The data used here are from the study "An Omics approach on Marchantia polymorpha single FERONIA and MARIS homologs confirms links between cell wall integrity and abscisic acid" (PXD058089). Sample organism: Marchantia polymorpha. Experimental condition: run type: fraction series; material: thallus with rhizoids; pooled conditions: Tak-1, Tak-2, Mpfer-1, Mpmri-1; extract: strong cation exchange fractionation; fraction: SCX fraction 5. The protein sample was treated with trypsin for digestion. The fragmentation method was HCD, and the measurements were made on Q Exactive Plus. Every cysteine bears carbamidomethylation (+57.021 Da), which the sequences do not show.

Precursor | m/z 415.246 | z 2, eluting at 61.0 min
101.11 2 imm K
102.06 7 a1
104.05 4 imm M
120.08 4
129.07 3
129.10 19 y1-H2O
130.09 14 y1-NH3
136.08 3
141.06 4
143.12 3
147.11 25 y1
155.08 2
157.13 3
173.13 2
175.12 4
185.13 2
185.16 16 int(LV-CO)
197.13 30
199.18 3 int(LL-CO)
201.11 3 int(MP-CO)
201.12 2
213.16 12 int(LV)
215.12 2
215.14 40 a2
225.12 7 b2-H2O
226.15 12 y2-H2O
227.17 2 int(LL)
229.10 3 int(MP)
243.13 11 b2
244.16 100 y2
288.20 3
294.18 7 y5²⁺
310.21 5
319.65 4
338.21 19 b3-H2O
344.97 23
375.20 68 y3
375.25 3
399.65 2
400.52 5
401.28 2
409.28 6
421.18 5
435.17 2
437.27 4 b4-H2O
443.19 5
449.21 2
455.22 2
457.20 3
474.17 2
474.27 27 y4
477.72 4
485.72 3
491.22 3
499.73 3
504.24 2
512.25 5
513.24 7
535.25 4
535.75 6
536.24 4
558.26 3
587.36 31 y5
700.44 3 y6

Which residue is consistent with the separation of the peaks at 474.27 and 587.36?
Here the gap is 113.09, a match for leucine or isoleucine (L/I) with its residue mass of 113.08.

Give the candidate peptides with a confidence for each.
- ELLVMPK (high)

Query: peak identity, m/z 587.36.
The peak at m/z 587.36 belongs to y5, i.e. the last 5 residues (LVMPK), charge 1+.

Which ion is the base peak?
m/z 244.16 represents y2, namely the last 2 residues (PK), charge 1+.

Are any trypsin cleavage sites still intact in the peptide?
No, none.